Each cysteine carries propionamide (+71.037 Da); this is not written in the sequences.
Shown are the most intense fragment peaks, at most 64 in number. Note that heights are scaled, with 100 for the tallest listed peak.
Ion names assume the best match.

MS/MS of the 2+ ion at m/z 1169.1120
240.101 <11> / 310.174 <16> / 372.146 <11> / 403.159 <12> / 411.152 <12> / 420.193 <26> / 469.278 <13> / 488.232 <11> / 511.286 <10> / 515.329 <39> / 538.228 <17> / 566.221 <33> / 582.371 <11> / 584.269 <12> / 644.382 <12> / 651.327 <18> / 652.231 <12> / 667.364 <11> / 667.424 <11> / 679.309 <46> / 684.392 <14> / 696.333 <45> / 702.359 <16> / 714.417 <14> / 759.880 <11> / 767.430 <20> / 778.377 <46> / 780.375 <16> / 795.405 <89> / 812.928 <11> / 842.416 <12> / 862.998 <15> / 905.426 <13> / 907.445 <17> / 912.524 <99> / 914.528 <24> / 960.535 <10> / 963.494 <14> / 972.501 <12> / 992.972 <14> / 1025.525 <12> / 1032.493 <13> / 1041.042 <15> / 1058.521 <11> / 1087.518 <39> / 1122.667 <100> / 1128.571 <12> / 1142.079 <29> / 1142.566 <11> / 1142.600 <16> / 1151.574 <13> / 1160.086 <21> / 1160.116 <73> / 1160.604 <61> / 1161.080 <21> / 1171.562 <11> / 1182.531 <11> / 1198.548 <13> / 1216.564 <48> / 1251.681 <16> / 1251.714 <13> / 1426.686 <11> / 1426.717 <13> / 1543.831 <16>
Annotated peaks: 240.101 b2-NH3 | 403.159 b3-NH3 | 420.193 b3 | 469.278 internal QLVQ | 511.286 internal PTAQL | 515.329 y4 | 566.221 b4-NH3 | 679.309 b5-NH3 | 696.333 b5 | 714.417 y6 | 778.377 b6-NH3 | 795.405 b6 | 812.928 y14-NH3++ | 912.524 y8 | 1041.042 y17++ | 1122.667 y10 | 1160.116 p-H2O++ | 1160.604 p-NH3++ | 1198.548 b9-NH3 | 1251.714 y11
Best match: QQYYLVYQEPIPTAQLVQR - 99%
PTMs: none
Chemical formula: C108H165N27O31
Theoretical neutral mass: 2336.2165 Da
Error: -3.0 ppm
Intensity explained: 53%
Backbone bonds with an ion: 9 of 18
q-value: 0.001
Protein: Proteasome subunit alpha type-2 (PSMA2, P25787)
Taxon: Homo sapiens
Measured neutral mass: 2336.209 Da
Residues the ladder does not order: Y4-L5, Y7-Q8, P10-I11, P12-T13, A14-Q15, L16-R19

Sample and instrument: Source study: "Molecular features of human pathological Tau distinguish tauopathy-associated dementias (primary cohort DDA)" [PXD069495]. Organism(s): Homo sapiens. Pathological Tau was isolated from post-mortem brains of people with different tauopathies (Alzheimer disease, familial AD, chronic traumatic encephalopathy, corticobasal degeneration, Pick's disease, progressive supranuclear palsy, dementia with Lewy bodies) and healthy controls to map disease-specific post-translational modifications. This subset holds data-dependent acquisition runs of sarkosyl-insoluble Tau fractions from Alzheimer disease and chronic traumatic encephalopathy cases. Sample conditions: material: cerebral cortex; clinical group: Alzheimer disease; extract: sarkosyl-insoluble fraction. The proteins were cleaved with trypsin. The data come from timsTOF Pro.